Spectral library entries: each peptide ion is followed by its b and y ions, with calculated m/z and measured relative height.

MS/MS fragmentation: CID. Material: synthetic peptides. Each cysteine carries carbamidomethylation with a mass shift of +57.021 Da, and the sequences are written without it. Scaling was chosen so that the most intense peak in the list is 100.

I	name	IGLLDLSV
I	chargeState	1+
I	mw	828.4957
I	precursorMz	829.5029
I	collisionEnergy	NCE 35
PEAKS
284.197 , 21 b3
397.281 , 55 b4
433.229 , 11 y4
512.308 , 38 b5
546.313 , 23 y5
625.392 , 84 b6
659.397 , 6 y6
712.424 , 100 b7
716.419 , 5 y7

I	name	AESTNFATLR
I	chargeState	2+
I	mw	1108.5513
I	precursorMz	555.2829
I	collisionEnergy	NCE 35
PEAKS
175.119 , 5 y1
201.087 , 30 b2
288.203 , 18 y2
361.203 , 2 y6++
389.251 , 45 y3
455.243 , 28 y8++
460.288 , 51 y4
503.210 , 13 b5
519.764 , 6 y9++
607.356 , 33 y5
650.278 , 11 b6
721.399 , 35 y6
822.447 , 23 y7
909.479 , 100 y8
935.447 , 5 b9

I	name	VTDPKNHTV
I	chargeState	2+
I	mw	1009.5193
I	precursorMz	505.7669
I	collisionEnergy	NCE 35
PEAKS
201.123 , 10 b2
219.134 , 10 y2
316.150 , 16 b3
348.195 , 39 y6++
356.193 , 3 y3
396.704 , 16 b7++
405.709 , 29 y7++
447.227 , 100 b8++
456.233 , 52 y8++
470.236 , 6 y4
695.383 , 55 y6
792.400 , 26 b7
810.410 , 16 y7

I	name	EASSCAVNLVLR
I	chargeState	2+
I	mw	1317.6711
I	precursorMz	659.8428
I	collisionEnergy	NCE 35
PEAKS
288.119 , 40 b3
357.237 , 6 y6++
375.151 , 3 b4
387.271 , 41 y3
472.771 , 11 y8++
500.355 , 30 y4
516.287 , 9 y9++
535.182 , 4 b5
559.803 , 32 y10++
595.322 , 5 y11++
606.219 , 11 b6
614.398 , 100 y5
705.287 , 11 b7
713.467 , 50 y6
784.504 , 49 y7
819.330 , 4 b8
932.414 , 12 b9
944.535 , 31 y8
1031.483 , 30 b10
1118.599 , 12 y10
1144.567 , 10 b11

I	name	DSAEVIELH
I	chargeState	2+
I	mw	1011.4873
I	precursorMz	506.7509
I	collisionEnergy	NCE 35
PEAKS
156.077 , 32 y1
203.066 , 12 b2
256.147 , 30 y4++
269.161 , 25 y2
274.103 , 8 b3
305.682 , 3 y5++
370.203 , 7 y6++
398.203 , 67 y3
403.146 , 49 b4
405.721 , 20 y7++
449.237 , 19 y8++
502.214 , 2 b5
511.287 , 15 y4
610.356 , 100 y5
615.298 , 40 b6
739.398 , 58 y6
744.341 , 12 b7
810.436 , 37 y7
857.425 , 30 b8

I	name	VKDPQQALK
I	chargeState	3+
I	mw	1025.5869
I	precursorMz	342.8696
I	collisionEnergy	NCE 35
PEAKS
147.113 , 13 y1
172.102 , 1 b3++
228.171 , 16 b2
230.150 , 5 y4++
260.197 , 7 y2
284.658 , 31 b5++
294.179 , 2 y5++
331.234 , 68 y3
343.198 , 1 b3
348.687 , 3 b6++
384.206 , 7 b7++
400.219 , 40 y7++
440.250 , 5 b4
440.748 , 19 b8++
459.293 , 38 y4
464.267 , 100 y8++
568.309 , 4 b5
587.351 , 3 y5
684.404 , 1 y6

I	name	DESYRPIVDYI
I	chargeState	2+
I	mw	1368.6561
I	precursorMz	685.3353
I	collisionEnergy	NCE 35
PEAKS
245.077 , 3 b2
295.165 , 14 y2
332.109 , 2 b3
410.192 , 9 y3
480.743 , 1 b8++
495.172 , 2 b4
509.261 , 7 y4
538.256 , 11 b9++
563.301 , 3 y9++
619.788 , 100 b10++
622.345 , 1 y5
627.822 , 5 y10++
651.273 , 26 b5
719.397 , 22 y6
861.410 , 24 b7
875.499 , 7 y7
960.479 , 54 b8
1038.562 , 3 y8
1075.505 , 44 b9
1125.594 , 8 y9
1238.569 , 12 b10

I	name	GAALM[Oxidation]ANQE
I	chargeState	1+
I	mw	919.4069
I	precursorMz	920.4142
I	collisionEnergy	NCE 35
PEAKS
390.162 , 5 y3
460.222 , 24 b5
461.199 , 20 y4
531.260 , 36 b6
608.234 , 40 y5
645.302 , 38 b7
721.319 , 44 y6
773.361 , 100 b8
792.356 , 44 y7

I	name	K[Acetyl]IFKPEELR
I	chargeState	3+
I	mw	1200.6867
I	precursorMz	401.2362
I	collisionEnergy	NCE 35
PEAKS
216.136 , 1 b3++
284.197 , 14 b2
288.203 , 8 y2
322.174 , 13 y5++
328.710 , 1 b5++
386.222 , 11 y6++
417.246 , 6 y3
431.265 , 3 b3
457.753 , 1 b7++
459.756 , 100 y7++
514.295 , 1 b8++
516.298 , 28 y8++
546.288 , 6 y4
559.360 , 1 b4
643.341 , 38 y5
771.436 , 1 y6

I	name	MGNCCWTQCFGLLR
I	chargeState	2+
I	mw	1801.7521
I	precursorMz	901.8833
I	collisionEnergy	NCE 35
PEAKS
288.203 , 11 y2
303.112 , 2 b3
401.287 , 9 y3
458.309 , 44 y4
463.143 , 7 b4
605.377 , 48 y5
623.173 , 7 b5
750.831 , 16 y11++
765.408 , 91 y6
807.852 , 17 y12++
809.253 , 12 b6
836.363 , 9 y13++
893.466 , 78 y7
910.300 , 2 b7
994.514 , 100 y8
1038.359 , 16 b8
1180.593 , 62 y9
1198.390 , 10 b9
1340.624 , 40 y10
1345.458 , 14 b10
1402.479 , 5 b11
1500.654 , 8 y11
1515.564 , 16 b12
1628.648 , 15 b13
1671.719 , 1 y13